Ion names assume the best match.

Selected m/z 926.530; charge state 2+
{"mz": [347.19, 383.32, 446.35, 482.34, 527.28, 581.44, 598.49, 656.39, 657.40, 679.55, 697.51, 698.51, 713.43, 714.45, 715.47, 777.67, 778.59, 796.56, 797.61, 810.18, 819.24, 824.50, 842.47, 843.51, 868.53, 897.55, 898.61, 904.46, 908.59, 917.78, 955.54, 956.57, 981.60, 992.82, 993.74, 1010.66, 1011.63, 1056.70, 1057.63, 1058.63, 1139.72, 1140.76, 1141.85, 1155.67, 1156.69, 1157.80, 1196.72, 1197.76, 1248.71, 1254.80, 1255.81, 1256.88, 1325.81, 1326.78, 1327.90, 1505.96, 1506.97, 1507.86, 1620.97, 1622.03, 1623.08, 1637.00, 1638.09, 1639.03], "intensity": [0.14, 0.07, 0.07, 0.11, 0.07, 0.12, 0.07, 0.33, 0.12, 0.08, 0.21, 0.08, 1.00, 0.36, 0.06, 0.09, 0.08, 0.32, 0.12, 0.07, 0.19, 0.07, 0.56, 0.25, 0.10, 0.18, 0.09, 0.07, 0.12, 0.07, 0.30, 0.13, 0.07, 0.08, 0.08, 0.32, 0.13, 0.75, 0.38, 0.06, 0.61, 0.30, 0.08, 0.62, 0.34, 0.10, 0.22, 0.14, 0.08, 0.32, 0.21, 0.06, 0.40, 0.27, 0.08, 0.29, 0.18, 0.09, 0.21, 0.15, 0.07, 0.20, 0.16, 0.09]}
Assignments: 347.19 (y3 +N[Deamidated]GR), 446.35 (y4 +V), 656.39 (y6 +PI), 713.43 (y7 +G), 842.47 (y8 +E), 955.54 (y9 +L), 1056.70 (y10 +T), 1155.67 (y11 +V), 1254.80 (y12 +V), 1325.81 (y13 +A), 1637.00 (y16 +PTI), 819.24 (y16^2), 527.28 (b5), 598.49 (b6 +A), 697.51 (b7 +V), 796.56 (b8 +V), 897.55 (b9 +T), 1010.66 (b10 +L), 1139.72 (b11 +E), 1196.72 (b12 +G), 1505.96 (b15 +PIV), 1620.97 (b16 +N[Deamidated]), 824.50 (y8-H2O), 810.18 (y16-H2O^2), 581.44 (b6-NH3), 679.55 (b7-H2O), 992.82 (b10-H2O), 993.74 (b10-NH3), 917.78 (p-H2O^2), 657.40 (y6 iso1), 698.51 (b7 iso1), 714.45 (y7 iso1), 797.61 (b8 iso1), 843.51 (y8 iso1), 898.61 (b9 iso1), 956.57 (y9 iso1), 1011.63 (b10 iso1), 1057.63 (y10 iso1), 1140.76 (b11 iso1), 1156.69 (y11 iso1), 1197.76 (b12 iso1), 1255.81 (y12 iso1), 1326.78 (y13 iso1), 1506.97 (b15 iso1), 1622.03 (b16 iso1), 1638.09 (y16 iso1)
Leading candidate: SKPTIAVVTLEGPIVN[Deamidated]GR - near certain
Calculated monoisotopic mass: 1851.0466 Da
Order not shown by the fragments: S1-K2, P3-I5, P13-I14, G17-R18

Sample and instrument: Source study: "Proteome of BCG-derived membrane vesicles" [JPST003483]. Sample origin: Mycobacterium tuberculosis variant bovis BCG. Experimental condition: strain: BCG; material: membrane vesicles; extract: SDS-PAGE in-gel tryptic digest. Peptides were generated by digestion with trypsin. Spectra were acquired on LTQ Orbitrap Velos Pro. Expect fragment mass errors of up to 0.5 m/z.